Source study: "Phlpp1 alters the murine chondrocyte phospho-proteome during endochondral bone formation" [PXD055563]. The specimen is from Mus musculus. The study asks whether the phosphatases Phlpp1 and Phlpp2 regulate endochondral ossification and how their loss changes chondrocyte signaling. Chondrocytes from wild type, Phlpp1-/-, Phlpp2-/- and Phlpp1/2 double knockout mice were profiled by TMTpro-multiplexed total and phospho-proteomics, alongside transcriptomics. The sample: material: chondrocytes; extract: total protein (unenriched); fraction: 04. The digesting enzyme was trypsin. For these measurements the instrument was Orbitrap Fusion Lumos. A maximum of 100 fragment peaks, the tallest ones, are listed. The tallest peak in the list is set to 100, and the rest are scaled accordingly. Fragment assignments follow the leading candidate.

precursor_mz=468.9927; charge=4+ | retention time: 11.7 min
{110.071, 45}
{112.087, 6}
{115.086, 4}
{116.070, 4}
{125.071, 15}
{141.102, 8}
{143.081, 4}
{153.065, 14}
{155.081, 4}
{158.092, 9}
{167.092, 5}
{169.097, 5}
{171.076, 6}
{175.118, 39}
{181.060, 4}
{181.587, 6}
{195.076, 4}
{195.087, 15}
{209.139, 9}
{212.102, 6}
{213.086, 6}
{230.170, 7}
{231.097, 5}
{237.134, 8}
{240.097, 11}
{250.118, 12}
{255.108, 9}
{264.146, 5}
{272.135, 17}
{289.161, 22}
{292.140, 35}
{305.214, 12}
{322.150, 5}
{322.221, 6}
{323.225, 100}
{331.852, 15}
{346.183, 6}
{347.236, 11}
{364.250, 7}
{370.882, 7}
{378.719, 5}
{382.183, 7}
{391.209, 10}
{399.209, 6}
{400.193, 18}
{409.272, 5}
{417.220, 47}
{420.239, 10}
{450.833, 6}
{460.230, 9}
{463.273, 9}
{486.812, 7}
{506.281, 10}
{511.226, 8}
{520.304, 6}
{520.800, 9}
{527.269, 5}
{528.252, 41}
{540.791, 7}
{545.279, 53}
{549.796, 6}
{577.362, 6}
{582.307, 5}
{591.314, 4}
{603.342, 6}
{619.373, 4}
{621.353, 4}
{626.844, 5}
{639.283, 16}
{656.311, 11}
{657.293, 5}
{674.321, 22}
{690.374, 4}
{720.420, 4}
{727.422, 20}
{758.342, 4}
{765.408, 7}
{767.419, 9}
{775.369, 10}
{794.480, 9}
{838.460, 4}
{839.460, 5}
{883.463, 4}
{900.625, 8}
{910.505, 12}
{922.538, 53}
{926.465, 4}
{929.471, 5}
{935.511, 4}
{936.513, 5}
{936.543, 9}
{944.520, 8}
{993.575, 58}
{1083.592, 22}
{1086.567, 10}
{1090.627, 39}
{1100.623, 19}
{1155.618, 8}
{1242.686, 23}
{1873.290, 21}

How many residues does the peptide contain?
The peptide is 14 residues long.

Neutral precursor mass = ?
That works out to 1871.942 Da: (m/z − 1.00728) × 4.

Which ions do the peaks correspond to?
175.118 y1, 289.161 y2, 417.220 y3, 545.279 y4, 674.321 y5, 775.369 y6, 910.505 b6, 506.281 b7^2+, 549.796 b8^2+, 158.092 y1-17, 272.135 y2-17, 399.209 y3-18, 400.193 y3-17, 527.269 y4-18, 528.252 y4-17, 656.311 y5-18, 657.293 y5-17, 758.342 y6-17, 540.791 b8-18^2+, 591.314 b9-18^2+, 110.071 H immonium, 112.087 R-17 immonium, 305.214 whole tag

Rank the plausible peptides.
[TMTpro]-PGHVSQTSTEQQNR [confident, 99%]

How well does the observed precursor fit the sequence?
The calculated m/z equals 468.9925; accordingly, the error equals +0.3 ppm.

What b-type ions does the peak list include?
b6, b7 and b8.